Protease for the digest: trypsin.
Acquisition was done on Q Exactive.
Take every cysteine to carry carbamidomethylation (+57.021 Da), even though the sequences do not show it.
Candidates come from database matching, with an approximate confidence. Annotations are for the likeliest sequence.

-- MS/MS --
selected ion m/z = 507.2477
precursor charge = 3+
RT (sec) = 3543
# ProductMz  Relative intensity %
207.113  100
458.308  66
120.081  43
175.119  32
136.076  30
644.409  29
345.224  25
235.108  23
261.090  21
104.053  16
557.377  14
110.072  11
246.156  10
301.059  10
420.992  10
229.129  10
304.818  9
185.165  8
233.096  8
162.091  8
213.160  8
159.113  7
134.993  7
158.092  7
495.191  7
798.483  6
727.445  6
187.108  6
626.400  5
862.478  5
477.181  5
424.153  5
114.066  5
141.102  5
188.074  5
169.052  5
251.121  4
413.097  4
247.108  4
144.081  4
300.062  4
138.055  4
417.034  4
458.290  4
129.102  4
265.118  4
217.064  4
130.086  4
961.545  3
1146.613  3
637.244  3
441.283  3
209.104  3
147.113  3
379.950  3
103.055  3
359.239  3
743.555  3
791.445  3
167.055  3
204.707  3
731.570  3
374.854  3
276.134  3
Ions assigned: 175.119 = y1 +R; 246.156 = y2 +A; 345.224 = y3 +V; 458.308 = y4 +I; 557.377 = y5 +V; 644.409 = y6 +S; 791.445 = y7 +M[Oxidation]; 862.478 = y8 +A; 235.108 = b2 +SF; 495.191 = b4 +ME; 158.092 = y1-NH3; 229.129 = y2-NH3; 441.283 = y4-NH3; 626.400 = y6-H2O; 727.445 = y7-CH4SO; 798.483 = y8-CH4SO; 961.545 = y9-CH4SO; 477.181 = b4-H2O; 207.113 = a2; 159.113 = internal-SV-CO; 185.165 = internal-VI-CO; 187.108 = internal-SV; 213.160 = internal-VI; 233.096 = internal-ME-CO; 261.090 = internal-ME; 424.153 = internal-MEY; 104.053 = imm(M); 120.081 = imm(F); 136.076 = imm(Y)
Best candidate: SFMEYAM[Oxidation]SVIVAR
Match confidence: almost certain
Mods: oxidation on M7
Formula: C67H106N16O20S2
Theoretical neutral mass: 1518.7211 Da
Precursor mass error: +0.1 ppm
Matched intensity: 76%
Bond coverage: 10 of 12
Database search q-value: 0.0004
Neutral mass: 1518.721 Da
Order taken from the database: S1-F2, M3-E4